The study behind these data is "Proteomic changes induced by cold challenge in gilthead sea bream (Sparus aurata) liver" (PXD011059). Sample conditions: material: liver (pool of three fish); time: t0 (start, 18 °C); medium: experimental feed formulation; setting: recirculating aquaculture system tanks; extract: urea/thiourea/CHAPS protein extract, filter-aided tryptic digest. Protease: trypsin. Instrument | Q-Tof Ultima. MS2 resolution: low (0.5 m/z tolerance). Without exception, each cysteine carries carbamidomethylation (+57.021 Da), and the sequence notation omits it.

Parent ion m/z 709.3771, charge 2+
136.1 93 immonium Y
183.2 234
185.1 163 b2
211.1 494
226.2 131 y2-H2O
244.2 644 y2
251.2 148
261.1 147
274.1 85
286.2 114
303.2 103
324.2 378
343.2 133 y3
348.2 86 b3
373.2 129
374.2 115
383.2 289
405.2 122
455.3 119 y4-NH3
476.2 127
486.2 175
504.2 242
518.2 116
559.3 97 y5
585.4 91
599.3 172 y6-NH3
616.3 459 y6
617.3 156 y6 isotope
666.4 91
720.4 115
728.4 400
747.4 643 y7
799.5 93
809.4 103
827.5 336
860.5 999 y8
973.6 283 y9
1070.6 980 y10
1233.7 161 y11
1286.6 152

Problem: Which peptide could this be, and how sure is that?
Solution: ALYPIIMGSEVPK
Confidence in the match: 0.99
Other candidates: none

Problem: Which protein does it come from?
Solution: glutathione transferase (gstt1a, A0A671X715), residues 158 to 170.

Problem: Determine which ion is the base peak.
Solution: That's y8 at m/z 860.5, in other words the last 8 residues (IMGSEVPK), charge 1+.

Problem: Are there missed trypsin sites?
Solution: Zero.